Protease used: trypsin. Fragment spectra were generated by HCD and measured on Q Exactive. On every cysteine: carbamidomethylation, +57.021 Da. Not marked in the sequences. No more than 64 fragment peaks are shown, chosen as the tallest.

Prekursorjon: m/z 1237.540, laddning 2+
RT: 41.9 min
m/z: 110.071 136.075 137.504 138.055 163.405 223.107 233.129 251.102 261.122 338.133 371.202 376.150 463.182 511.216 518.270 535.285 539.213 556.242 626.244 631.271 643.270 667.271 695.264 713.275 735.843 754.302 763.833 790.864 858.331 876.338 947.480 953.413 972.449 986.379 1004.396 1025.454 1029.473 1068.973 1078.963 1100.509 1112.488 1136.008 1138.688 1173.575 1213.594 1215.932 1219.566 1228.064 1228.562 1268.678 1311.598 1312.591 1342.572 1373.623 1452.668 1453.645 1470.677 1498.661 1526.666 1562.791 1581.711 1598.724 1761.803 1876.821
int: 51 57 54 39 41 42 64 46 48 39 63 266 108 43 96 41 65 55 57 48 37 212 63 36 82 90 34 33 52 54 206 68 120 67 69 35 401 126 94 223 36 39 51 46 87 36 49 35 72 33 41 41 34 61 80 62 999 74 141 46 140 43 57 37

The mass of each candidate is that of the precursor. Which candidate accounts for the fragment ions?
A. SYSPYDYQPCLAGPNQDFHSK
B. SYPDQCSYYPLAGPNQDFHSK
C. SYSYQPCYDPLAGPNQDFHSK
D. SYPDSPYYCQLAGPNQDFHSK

A (SYSPYDYQPCLAGPNQDFHSK).

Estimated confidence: 99%
Assigned peaks:
y3 371.202
y4 518.270
y8 972.449
y9 1029.473
y10 1100.509
y11 1213.594
y12 1373.623
y13 1470.677
y13 2+ 735.843
y14 1598.724
y15 1761.803
y16 1876.821
y18 2+ 1068.973
y19 2+ 1112.488
b2 251.102
b3 338.133
b6 713.275
b7 876.338
b8 1004.396
y13-H2O 1452.668
y13-NH3 1453.645
y14-NH3 1581.711
y14-H2O 2+ 790.864
b6-H2O 695.264
b7-H2O 858.331
b8-H2O 986.379
a2 223.107
int PY-CO 233.129
int PY 261.122
int PYD 376.150
int SPYD 463.182
int YSPY 511.216
int PYDY 539.213
int PYDYQ 667.271
H immonium 110.071
Y immonium 136.075